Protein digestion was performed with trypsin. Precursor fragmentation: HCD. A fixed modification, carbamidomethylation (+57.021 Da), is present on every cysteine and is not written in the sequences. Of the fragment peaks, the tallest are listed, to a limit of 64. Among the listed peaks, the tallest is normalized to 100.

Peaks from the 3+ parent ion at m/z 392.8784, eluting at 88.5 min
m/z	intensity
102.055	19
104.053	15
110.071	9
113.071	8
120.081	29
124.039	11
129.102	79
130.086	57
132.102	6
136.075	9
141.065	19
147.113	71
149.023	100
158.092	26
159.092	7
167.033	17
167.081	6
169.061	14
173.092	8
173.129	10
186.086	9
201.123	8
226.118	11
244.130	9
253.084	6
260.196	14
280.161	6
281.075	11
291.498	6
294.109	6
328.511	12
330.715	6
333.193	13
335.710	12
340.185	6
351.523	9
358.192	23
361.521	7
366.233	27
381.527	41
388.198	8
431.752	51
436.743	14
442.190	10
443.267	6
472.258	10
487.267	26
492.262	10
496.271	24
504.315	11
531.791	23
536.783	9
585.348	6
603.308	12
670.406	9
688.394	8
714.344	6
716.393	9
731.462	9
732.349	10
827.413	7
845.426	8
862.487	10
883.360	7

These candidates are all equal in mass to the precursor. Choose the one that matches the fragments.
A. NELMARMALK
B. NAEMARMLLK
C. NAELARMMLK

Answer: B (NAEMARMLLK). Matched b and y ions per candidate: 3 for A, 11 for B and 7 for C.

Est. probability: 0.99
Fragment ions: 102.055: Imm-E, 104.053: Imm-M, 129.102: y1-H2O, 130.086: y1-NH3, 147.113: y1, 158.092: a2, 169.061: b2-NH3, 186.086: b2, 260.196: y2, 330.715: y5^2+, 366.233: y6^2+, 431.752: y7^2+, 487.267: y8-H2O^2+, 496.271: y8^2+, 504.315: y4, 531.791: y9^2+, 731.462: y6, 862.487: y7